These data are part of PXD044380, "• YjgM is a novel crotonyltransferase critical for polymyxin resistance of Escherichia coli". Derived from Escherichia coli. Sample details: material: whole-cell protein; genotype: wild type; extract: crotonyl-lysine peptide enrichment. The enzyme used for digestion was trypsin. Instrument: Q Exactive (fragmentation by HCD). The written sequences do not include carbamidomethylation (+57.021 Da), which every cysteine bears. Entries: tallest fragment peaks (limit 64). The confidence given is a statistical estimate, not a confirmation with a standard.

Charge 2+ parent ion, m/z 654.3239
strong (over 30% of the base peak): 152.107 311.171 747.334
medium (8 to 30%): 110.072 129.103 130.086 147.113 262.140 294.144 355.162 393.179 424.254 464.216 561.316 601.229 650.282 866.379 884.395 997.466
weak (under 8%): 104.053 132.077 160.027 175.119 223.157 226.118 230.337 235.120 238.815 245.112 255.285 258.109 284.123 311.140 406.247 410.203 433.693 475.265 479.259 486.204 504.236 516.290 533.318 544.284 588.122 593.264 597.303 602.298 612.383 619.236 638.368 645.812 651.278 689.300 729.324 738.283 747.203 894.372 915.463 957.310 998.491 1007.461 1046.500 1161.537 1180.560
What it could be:
  NK(cr)IHPGEAMDK [high]
PTMs: crotonylation on K2
Formula: C56H90N16O18S
Intensity explained: 73%
Backbone bonds with an ion: 10 of 10
Protein match: Glutamine synthetase (glnA, P0A9C7)
Protein positions: 385-395
Stretches of unproven order: none
Annotation: y1 at 147.113, y2 at 262.140, y3 at 393.179, y4 at 464.216, y5 at 593.264, y6 at 650.282, y7 at 747.334, y8 at 884.395, y9 at 997.466, y10^2 at 597.303, b2 at 311.171, b3 at 424.254, b4 at 561.316, b8 at 915.463, b9 at 1046.500, b10 at 1161.537, y1-H2O at 129.103, y1-NH3 at 130.086, y2-NH3 at 245.112, y7-H2O at 729.324, y8-H2O at 866.379, y8-H2O^2 at 433.693, b2-NH3 at 294.144, b3-H2O at 406.247, b4-NH3 at 544.284, a4 at 533.318, parent-NH3^2 at 645.812, internal-HP at 235.120, internal-GEA at 258.109, internal-PGE at 284.123, internal-PGEA at 355.162, internal-PGEAM at 486.204, internal-PGEAMD at 601.229, imm(M) at 104.053, imm(H) at 110.072